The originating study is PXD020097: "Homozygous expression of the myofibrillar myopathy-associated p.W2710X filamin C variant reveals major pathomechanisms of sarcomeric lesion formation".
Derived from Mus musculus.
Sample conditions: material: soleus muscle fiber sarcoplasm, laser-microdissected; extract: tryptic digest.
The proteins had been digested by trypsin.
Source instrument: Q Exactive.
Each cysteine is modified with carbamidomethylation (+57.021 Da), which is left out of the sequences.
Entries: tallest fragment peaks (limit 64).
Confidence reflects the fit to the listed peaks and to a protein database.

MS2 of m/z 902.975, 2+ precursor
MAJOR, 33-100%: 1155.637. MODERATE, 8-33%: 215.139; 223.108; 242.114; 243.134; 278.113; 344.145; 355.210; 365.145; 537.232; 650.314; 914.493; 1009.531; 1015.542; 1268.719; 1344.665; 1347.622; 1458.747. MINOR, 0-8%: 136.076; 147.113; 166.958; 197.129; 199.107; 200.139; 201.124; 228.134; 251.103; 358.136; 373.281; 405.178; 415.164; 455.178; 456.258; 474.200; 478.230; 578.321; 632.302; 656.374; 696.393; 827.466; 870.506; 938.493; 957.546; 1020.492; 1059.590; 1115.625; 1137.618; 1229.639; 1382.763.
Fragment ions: y1 at 147.113 | y3 at 355.210 | y4 at 456.258 | y6 at 656.374 | y8 at 870.506 | y9 at 957.546 | y11 at 1155.637 | y11(2+) at 578.321 | y12 at 1268.719 | y13 at 1382.763 | b5 at 537.232 | b6 at 650.314 | y2-H2O at 200.139 | y2-NH3 at 201.124 | y11-H2O at 1137.618 | b3-H2O at 242.114 | b4-H2O at 405.178 | b6-H2O at 632.302 | internal TL-H2O at 197.129 | internal PT at 199.107 | internal TL at 215.139 | internal SY-CO at 223.108 | internal NL at 228.134 | internal SY at 251.103 | internal YN at 278.113 | internal SYN at 365.145 | internal SYNL at 478.230 | imm(Y) at 136.076
Best candidate: ATSYNLPTSTLSLTHAK - 0.99
Elemental formula: C79H129N21O27
Explained intensity: 60%
Order taken from the database: A1-Y4, P7-T8, T10-L11, S12-L13, H15-A16